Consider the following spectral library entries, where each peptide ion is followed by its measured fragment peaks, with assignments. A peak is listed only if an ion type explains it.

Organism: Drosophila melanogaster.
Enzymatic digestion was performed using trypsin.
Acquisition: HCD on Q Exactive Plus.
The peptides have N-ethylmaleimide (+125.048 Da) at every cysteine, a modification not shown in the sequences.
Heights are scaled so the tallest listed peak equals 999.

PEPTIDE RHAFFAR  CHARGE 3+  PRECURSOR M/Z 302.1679
110.072 167 imm. H
112.087 81 imm. R-NH3
120.081 999 imm. F
147.587 244 b2^2+
175.119 215 y1
183.106 114 b3^2+
246.156 241 y2
270.650 46 y4^2+
294.167 264 b2
337.210 78 a3
365.204 273 b3
393.224 378 y3
512.273 47 b4
540.293 201 y4
611.330 51 y5
Confidence: confident

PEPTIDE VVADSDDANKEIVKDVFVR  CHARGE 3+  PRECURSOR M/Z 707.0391
171.113 27 int. VA
171.149 533 a2
175.119 69 y1
199.144 270 b2
270.181 25 b3
382.228 27 y6^2+
385.208 21 b4
520.325 79 y4
617.315 48 y16^3+
635.352 68 y5
640.994 163 y17^3+
673.895 33 y11^2+
674.017 102 y18^3+
709.415 48 y12^2+
763.446 78 y6
766.924 83 y13^2+
824.438 60 y14^2+
862.515 72 y7
867.955 246 y15^2+
916.961 35 y16-NH3^2+
925.468 232 y16^2+
951.981 56 y17-H2O^2+
952.477 101 y17-NH3^2+
960.987 999 y17^2+
975.600 52 y8
1010.525 99 y18^2+
1104.640 70 y9
1232.737 29 y10
Confidence: confident